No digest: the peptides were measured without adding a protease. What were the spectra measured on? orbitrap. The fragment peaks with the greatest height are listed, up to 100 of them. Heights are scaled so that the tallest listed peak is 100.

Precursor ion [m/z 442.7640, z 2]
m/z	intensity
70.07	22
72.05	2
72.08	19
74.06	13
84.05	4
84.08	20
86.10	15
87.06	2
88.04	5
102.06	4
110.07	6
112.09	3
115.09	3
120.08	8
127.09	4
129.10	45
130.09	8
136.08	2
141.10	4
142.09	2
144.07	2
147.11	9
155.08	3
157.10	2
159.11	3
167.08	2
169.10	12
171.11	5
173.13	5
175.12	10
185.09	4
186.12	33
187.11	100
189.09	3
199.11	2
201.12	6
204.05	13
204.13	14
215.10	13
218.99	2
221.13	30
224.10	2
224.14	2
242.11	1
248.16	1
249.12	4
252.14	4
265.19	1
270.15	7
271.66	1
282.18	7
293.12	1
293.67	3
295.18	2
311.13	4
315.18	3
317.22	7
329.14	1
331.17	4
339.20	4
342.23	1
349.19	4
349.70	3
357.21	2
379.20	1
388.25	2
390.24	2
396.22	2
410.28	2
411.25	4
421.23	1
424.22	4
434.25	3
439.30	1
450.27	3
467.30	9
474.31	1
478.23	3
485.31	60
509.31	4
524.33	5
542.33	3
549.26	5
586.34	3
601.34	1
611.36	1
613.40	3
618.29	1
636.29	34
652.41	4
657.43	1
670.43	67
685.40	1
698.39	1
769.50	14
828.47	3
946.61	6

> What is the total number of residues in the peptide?
Residues: 9.

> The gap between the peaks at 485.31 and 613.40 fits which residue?
Spacing 128.09 -> lysine (K), residue mass 128.09.

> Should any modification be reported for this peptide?
No, there is none to report.

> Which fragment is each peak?
147.11 → y(1)+
204.13 → y(2)+
317.22 → y(3)+
485.31 → y(5)+
613.40 → y(6)+
670.43 → y(7)+
769.50 → y(8)+
215.10 → b(2)+
129.10 → y(1)-H2O+
130.09 → y(1)-NH3+
186.12 → y(2)-H2O+
88.04 → a(1)+
187.11 → a(2)+
434.25 → precursor-NH3++
141.10 → int(PA-CO)
157.10 → int(VG)
169.10 → int(PA)
171.11 → int(LG)
282.18 → int(PAL)
339.20 → int(PALG)
410.28 → int(KPAL)
70.07 → Imm-P
72.08 → Imm-V
84.08 → Imm-K-NH3
86.10 → Imm-L/I

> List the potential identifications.
  DVGKPALGK (0.99)

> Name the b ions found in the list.
b2.